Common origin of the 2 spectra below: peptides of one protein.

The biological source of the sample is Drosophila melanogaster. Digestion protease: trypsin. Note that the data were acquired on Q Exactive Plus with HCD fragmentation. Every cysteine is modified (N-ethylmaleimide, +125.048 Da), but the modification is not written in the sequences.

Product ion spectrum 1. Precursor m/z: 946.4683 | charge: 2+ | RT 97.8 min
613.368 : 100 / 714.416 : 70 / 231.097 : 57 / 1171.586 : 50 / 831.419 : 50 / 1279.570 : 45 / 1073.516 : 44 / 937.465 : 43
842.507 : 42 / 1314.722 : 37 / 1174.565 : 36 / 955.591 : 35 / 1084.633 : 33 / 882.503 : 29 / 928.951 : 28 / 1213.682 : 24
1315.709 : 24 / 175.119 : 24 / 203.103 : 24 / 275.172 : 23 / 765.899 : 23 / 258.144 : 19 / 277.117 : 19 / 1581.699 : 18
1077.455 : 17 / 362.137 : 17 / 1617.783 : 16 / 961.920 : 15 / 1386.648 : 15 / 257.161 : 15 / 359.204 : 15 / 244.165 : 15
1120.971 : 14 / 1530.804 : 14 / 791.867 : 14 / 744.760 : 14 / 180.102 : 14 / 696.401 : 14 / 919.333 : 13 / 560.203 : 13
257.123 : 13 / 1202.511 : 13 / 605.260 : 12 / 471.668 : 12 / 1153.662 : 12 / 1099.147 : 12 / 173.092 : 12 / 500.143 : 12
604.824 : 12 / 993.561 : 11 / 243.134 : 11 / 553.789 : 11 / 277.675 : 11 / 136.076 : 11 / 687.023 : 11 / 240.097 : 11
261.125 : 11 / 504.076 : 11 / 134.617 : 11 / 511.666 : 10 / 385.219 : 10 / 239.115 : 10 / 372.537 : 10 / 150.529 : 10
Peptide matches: {"TEMSETEEIKTPLQQK": "99%"}
Peaks accounted for: 203.103 [a2], 231.097 [b2], 243.134 [internal-EI], 257.123 [internal-QQ], 257.161 [y2-18], 258.144 [y2-17], 275.172 [y2], 362.137 [b3], 385.219 [y3-18], 560.203 [b5-18], 613.368 [y5], 696.401 [y6-18], 714.416 [y6], 765.899 [y13^2], 831.419 [y14^2], 842.507 [y7], 919.333 [b8-18], 937.465 [precursor-18^2], 955.591 [y8], 1084.633 [y9], 1213.682 [y10], 1279.570 [b11], 1314.722 [y11], 1530.804 [y13], 1617.783 [b14]

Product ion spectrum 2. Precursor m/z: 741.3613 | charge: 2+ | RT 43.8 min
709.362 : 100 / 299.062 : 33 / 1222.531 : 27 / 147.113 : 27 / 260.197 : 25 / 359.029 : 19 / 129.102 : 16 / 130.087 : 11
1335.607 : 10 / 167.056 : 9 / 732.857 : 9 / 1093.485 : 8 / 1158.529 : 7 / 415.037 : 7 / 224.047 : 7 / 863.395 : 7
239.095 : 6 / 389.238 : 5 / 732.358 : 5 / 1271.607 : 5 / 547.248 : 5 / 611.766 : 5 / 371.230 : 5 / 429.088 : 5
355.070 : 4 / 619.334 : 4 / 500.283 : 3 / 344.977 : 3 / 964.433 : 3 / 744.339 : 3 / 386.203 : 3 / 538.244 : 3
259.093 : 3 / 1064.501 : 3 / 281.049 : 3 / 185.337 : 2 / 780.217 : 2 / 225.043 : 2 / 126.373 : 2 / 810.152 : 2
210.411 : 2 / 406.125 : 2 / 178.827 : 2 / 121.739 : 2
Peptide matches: {"IRTEM(+15.99)SETEEIK": "99%"}
Peaks accounted for: 129.102 [y1-18], 130.087 [y1-17], 147.113 [y1], 260.197 [y2], 371.230 [y3-18], 389.238 [y3], 500.283 [b4], 538.244 [b9-18^2], 547.248 [b9^2], 611.766 [b10^2], 619.334 [y5], 709.362 [precursor-64^2], 732.358 [precursor-18^2], 732.857 [precursor-17^2], 863.395 [b7], 964.433 [b8], 1093.485 [b9], 1158.529 [b10-64], 1222.531 [b10], 1271.607 [b11-64], 1335.607 [b11]

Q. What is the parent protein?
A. Calcium-transporting ATPase sarcoplasmic/endoplasmic reticulum type (SERCA, P22700).

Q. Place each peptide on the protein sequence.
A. IRTEMSETEEIK (235-246), TEMSETEEIKTPLQQK (237-252).

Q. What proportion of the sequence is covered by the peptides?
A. 18 of the 1020 residues, or 2%.